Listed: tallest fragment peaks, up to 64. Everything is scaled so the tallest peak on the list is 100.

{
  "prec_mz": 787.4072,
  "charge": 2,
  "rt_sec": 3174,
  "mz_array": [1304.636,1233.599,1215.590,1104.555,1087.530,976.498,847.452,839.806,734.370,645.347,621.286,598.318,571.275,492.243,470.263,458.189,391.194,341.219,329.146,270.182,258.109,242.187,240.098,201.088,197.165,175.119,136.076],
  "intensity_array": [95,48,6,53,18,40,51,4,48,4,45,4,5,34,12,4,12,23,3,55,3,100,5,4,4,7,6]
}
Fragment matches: 175.119 y(1), 201.088 int AE, 240.098 int EQ-H2O, 242.187 a(2), 258.109 int EQ, 270.182 b(2), 329.146 int AEQ, 341.219 b(3), 391.194 y(3), 458.189 int AEQE, 470.263 b(4), 492.243 y(4), 598.318 b(5), 621.286 y(5), 734.370 y(6), 847.452 y(7), 976.498 y(8), 1087.530 y(9)-NH3, 1104.555 y(9), 1215.590 y(10)-H2O, 1233.599 y(10), 1304.636 y(11)
Peptide call: K[Formyl]LAEQELIETSER
Reliability: good
Modified residues: formylation on K1
Elemental formula: C66H112N18O26
Calculated monoisotopic mass: 1572.7995 Da
Measured neutral mass: 1572.800 Da

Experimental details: The sample under study is from Mus musculus. The study examines homozygous knock-in mice carrying the myofibrillar myopathy-associated filamin C p.W2711X truncation to uncover mechanisms of sarcomeric lesion formation. Type I and type II fibers were laser-microdissected from soleus muscle of homozygous and wild-type mice and compared by label-free spectral-counting proteomics. Conditions of this sample: material: soleus muscle fiber sarcoplasm, laser-microdissected; extract: tryptic digest. Cleaved with trypsin. MS used: Q Exactive.